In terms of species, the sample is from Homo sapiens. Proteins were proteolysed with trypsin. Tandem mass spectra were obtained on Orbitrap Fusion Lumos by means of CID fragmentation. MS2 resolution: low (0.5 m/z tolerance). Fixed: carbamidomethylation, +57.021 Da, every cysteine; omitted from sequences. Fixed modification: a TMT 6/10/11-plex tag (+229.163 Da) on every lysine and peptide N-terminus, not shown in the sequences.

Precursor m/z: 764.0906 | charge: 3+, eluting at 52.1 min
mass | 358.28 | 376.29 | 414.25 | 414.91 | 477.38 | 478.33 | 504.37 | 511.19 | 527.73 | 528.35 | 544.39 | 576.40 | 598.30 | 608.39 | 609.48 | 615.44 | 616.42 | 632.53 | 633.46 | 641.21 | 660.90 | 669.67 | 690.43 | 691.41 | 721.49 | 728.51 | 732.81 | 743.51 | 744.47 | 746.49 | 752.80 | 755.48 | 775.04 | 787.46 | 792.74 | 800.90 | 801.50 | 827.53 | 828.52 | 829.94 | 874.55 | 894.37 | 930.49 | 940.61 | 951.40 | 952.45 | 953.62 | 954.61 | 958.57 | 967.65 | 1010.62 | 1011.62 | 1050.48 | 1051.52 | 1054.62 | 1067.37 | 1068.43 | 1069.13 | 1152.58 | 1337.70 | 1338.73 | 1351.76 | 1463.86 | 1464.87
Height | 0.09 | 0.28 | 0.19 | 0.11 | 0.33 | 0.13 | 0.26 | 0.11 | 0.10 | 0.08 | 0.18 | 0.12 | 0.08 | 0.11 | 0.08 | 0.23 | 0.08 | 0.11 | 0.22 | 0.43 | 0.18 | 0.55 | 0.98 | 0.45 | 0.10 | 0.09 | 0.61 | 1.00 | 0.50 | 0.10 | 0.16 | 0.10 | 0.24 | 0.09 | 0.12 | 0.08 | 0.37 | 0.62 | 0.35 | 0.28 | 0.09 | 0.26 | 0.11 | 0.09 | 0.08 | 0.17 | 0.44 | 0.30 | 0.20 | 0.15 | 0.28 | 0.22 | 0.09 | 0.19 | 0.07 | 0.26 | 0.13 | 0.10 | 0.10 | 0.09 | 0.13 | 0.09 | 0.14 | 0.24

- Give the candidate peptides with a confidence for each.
  1. QSVAQPLGPENLHGEQK	99%

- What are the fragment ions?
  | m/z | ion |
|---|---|
| 376.29 | y1 |
| 504.37 | y2 |
| 633.46 | y3 |
| 690.43 | y4 |
| 827.53 | y5 |
| 414.25 | y5++ |
| 940.61 | y6 |
| 1054.62 | y7 |
| 641.21 | y9++ |
| 1337.70 | y10 |
| 669.67 | y10++ |
| 358.28 | b1 |
| 544.39 | b3 |
| 615.44 | b4 |
| 743.51 | b5 |
| 953.62 | b7 |
| 477.38 | b7++ |
| 1010.62 | b8 |
| 1463.86 | b12 |
| 732.81 | b12++ |
| 800.90 | b13++ |
| 894.37 | b15++ |
| 598.30 | b4-NH3 |
| 691.41 | y4 13C |
| 744.47 | b5 13C |
| 828.52 | y5 13C |
| 954.61 | b7 13C |
| 1011.62 | b8 13C |

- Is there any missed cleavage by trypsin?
  None.

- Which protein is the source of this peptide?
  Ubiquitin carboxyl-terminal hydrolase 20 (USP20, Q9Y2K6), residues 890 to 906.